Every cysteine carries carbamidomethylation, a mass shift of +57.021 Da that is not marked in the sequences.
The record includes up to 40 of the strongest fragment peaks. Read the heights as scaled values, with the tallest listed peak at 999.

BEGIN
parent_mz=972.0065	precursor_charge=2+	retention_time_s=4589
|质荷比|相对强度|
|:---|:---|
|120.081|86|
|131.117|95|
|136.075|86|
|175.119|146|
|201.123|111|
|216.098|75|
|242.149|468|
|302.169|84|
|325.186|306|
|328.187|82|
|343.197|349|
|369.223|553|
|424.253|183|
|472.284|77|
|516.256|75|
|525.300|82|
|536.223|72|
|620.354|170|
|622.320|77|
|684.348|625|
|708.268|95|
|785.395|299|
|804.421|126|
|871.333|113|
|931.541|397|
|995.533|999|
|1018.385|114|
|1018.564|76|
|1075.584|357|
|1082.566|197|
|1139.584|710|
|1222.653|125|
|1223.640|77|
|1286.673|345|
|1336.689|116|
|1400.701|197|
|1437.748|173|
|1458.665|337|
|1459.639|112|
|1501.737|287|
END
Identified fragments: 175.119 is y1 +R; 369.223 is y3 +PP; 516.256 is y4 +M[Oxidation]; 684.348 is y6 +PA; 785.395 is y7 +T; 995.533 is y9 +PI; 1082.566 is y10 +S; 1139.584 is y11 +G; 1400.701 is y13 +NF; 1501.737 is y14 +T; 242.149 is b2 +LQ; 343.197 is b3 +T; 804.421 is b7; 620.354 is y6-CH4SO; 1018.564 is y10-CH4SO; 1075.584 is y11-CH4SO; 1222.653 is y12-CH4SO; 1336.689 is y13-CH4SO; 1437.748 is y14-CH4SO; 325.186 is b3-H2O; 424.253 is b4-H2O; 525.300 is b5-H2O; 201.123 is internal-TV; 216.098 is internal-TN; 302.169 is internal-TVT; 120.081 is immonium F
Likeliest peptide: LQTVTNFGSPITPAM[Oxidation]PPR, probability 99%
PTMs: oxidation on M15
Elemental formula: C86H139N23O26S
Theoretical neutral mass: 1941.9982 Da
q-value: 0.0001
Measured neutral mass: 1941.998 Da
Residues the ladder does not order: L1-Q2, N6-F7, P10-I11, P13-A14

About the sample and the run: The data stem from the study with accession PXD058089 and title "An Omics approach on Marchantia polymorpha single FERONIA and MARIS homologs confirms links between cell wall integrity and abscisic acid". The sample was taken from Marchantia polymorpha. Sample details: run type: fraction series; material: thallus with rhizoids; pooled conditions: Tak-1, Tak-2, Mpfer-1, Mpmri-1; extract: strong cation exchange fractionation; fraction: SCX fraction 5. The sample was digested using trypsin. Instrument: Q Exactive Plus (fragmentation by HCD).